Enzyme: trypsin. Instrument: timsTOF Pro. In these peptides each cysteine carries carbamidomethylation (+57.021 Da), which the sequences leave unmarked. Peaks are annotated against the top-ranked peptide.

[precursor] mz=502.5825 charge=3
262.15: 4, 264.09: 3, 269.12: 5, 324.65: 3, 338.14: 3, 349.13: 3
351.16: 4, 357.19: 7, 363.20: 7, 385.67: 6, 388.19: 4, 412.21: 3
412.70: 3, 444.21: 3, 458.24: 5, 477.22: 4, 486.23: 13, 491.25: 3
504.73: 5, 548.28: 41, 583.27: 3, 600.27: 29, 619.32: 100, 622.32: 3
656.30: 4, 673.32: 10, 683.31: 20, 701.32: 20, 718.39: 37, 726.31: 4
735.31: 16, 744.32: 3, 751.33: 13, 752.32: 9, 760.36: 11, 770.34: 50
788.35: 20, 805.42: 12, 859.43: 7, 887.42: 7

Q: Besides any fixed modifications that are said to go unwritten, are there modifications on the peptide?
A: No modifications to list.

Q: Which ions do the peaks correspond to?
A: 262.15 = y_2, 351.16 = b_6²⁺, 357.19 = b_3, 363.20 = y_3, 385.67 = b_7-H2O²⁺, 444.21 = b_8²⁺, 458.24 = a_4, 486.23 = b_4, 491.25 = y_4, 548.28 = y_5, 600.27 = b_5, 619.32 = y_6, 673.32 = a_6, 683.31 = b_6-H2O, 701.32 = b_6, 718.39 = y_7, 770.34 = b_7-H2O, 788.35 = b_7, 805.42 = y_8, 859.43 = a_8, 887.42 = b_8

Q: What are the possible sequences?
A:
1. RAEENTSVAGQTSR, probability 99%

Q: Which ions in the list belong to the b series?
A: b3, b4, b5, b6, b7 and b8.

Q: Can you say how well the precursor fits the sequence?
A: The calculated m/z is 502.5816, so the error is +1.8 ppm.

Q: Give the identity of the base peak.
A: The signal at m/z 619.32 corresponds to y_6, namely the last 6 residues (AGQTSR), charge 1+.

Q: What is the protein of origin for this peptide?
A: L-proline dehydrogenase (SAMN05444388_11539, A0A1M6TKJ6), residues 361 to 374; the same sequence is also encoded elsewhere (other genes: 1).